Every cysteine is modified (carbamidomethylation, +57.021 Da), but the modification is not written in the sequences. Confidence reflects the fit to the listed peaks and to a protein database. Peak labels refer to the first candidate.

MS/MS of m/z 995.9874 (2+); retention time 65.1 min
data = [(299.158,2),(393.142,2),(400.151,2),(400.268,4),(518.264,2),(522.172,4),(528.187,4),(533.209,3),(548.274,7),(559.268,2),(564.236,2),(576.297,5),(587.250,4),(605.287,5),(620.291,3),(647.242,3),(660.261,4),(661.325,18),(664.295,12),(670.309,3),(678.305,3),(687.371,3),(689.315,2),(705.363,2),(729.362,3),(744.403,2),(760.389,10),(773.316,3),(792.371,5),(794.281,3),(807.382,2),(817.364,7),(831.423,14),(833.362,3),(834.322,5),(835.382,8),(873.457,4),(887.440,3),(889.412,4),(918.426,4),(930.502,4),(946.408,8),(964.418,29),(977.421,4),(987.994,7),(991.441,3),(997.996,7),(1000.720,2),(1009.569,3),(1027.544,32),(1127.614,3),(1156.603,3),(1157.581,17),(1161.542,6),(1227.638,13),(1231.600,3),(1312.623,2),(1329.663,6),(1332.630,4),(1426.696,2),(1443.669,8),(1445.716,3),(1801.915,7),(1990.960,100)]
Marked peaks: 661.325 y6; 760.389 y7; 831.423 y8; 930.502 y9; 1027.544 y10; 1156.603 y11; 1227.638 y12; 548.274 b5; 835.382 b8; 964.418 b9; 1231.600 b12; 1426.696 y14-NH3; 817.364 b8-H2O; 946.408 b9-H2O; 1312.623 b13-H2O; 807.382 a8; 1990.960 precursor
Sequence: FGLTEDTAEPVAVSDINGR
Certainty: strong
Molecular formula: C85H135N23O32
Calculated mass: 1989.9643 Da
Matched intensity: 58%
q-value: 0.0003

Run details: Enzyme: trypsin. Acquisition instrument: timsTOF Pro.